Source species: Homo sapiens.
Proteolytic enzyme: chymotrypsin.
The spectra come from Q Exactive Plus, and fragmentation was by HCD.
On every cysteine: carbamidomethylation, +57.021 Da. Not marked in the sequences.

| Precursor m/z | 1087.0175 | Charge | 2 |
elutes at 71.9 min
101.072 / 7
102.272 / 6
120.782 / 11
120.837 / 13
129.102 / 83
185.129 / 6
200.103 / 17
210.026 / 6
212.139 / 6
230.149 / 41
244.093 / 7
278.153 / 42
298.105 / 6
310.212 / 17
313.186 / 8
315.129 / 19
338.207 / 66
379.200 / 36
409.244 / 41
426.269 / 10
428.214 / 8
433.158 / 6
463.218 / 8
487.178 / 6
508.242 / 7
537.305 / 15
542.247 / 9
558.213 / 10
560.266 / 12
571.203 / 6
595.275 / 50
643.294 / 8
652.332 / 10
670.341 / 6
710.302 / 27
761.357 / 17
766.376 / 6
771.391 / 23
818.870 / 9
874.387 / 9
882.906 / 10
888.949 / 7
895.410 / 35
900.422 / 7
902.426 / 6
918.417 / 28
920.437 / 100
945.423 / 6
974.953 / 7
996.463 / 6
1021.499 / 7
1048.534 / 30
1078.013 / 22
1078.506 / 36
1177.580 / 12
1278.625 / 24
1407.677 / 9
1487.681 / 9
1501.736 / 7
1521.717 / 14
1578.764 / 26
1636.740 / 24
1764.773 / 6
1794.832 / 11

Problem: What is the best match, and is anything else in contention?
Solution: [Gln->pyro-Glu]-QLIAQDNETEKPIDSETKM
Confidence in the match: 99%

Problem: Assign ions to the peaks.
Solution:
Imm-Q	101.072
IA internal	185.129
AQ internal	200.103
TK-H2O internal	212.139
TK internal	230.149
QD internal	244.093
y2	278.153
a3	310.212
IAQ internal	313.186
AQD internal	315.129
b3	338.207
y3	379.200
b4	409.244
LIAQ internal	426.269
IAQD internal	428.214
DSET internal	433.158
QDNE internal	487.178
y4	508.242
b5	537.305
PIDSE internal	542.247
y5	595.275
PIDSET internal	643.294
b6	652.332
y6	710.302
y13^2	761.357
b7	766.376
y14^2	818.870
y15-NH3^2	874.387
y15^2	882.906
b8	895.410
y8-H2O	902.426
y16^2	918.417
y8	920.437
y17^2	974.953
b9	996.463
y9	1048.534
parent-H2O^2	1078.013
parent-NH3^2	1078.506
y10	1177.580
y11	1278.625
y12	1407.677
y13	1521.717
b14	1578.764
y14	1636.740
b16	1794.832

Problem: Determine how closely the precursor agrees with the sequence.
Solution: The error is -2.4 ppm relative to the theoretical m/z of 1087.0201.

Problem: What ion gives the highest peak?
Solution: For m/z 920.437, the assignment is y8: the last 8 residues (PIDSETKM), charge 1+.

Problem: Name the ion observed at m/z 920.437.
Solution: You are looking at y8 at m/z 920.437, which corresponds to the last 8 residues (PIDSETKM), charge 1+.

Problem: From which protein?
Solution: Excitatory amino acid transporter 1 (SLC1A3, P43003), residues 524 to 542.